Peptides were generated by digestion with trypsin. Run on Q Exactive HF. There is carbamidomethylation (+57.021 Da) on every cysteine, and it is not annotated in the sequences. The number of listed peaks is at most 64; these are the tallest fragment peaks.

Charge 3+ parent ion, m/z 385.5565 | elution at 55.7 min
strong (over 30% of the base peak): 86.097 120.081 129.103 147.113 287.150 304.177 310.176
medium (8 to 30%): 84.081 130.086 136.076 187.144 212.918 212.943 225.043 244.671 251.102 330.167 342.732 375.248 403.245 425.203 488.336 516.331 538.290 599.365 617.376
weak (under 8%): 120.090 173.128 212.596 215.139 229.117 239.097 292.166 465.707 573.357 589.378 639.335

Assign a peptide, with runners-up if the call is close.
FRVLTIDYK - near certain, 99%

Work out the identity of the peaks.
[(84.081, "Imm-K-17"), (86.097, "Imm-L/I"), (120.081, "Imm-F"), (129.103, "y1-18"), (130.086, "y1-17"), (136.076, "Imm-Y"), (147.113, "y1"), (187.144, "internal-LT-28"), (215.139, "internal-LT"), (229.117, "internal-ID"), (287.150, "b2-17"), (292.166, "y2-18"), (304.177, "b2"), (310.176, "y2"), (330.167, "internal-TID"), (375.248, "a3"), (403.245, "b3"), (425.203, "y3"), (488.336, "a4"), (516.331, "b4"), (538.290, "y4"), (589.378, "a5"), (599.365, "b5-18"), (617.376, "b5"), (639.335, "y5")]

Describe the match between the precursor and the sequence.
The expected m/z is 385.5571, making the error -1.6 ppm.

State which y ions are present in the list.
y1, y2, y3, y4 and y5.